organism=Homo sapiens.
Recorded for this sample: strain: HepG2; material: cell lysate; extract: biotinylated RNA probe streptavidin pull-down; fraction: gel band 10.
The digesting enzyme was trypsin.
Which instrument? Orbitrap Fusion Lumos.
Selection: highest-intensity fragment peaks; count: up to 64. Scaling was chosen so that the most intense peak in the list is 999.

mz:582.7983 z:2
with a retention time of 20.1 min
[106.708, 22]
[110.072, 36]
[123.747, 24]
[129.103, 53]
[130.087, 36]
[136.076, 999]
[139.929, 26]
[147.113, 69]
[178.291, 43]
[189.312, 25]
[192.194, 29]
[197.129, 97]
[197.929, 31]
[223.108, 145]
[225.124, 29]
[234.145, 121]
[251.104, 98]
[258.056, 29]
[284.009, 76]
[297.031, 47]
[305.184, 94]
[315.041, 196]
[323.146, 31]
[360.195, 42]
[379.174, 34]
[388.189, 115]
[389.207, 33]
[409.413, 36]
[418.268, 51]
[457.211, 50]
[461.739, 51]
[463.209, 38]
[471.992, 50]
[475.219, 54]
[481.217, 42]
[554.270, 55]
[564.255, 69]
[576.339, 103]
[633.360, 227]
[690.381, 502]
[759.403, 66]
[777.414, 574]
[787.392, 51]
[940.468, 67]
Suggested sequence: [Gln->pyro-Glu]-QYLSGQGTSLK, probability 85%
Elemental formula: C51H81N13O18; Calculated monoisotopic mass: 1163.5823 Da; Precursor mass error: -0.2 ppm; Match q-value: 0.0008; Protein match: Signal-regulatory protein beta-2 (SIRPB2, Q5JXA9); Protein positions: 252-262; Species: Homo sapiens; Neutral mass: 1163.582 Da; Stretches of unproven order: Q1-L3, Q6-L10
Peak assignments:
129.103 y1-H2O
130.087 y1-NH3
136.076 imm. Y
147.113 y1
360.195 a3
388.189 b3
389.207 y8 2+
457.211 b4-H2O
475.219 b4
633.360 y6
690.381 y7
759.403 y8-H2O
777.414 y8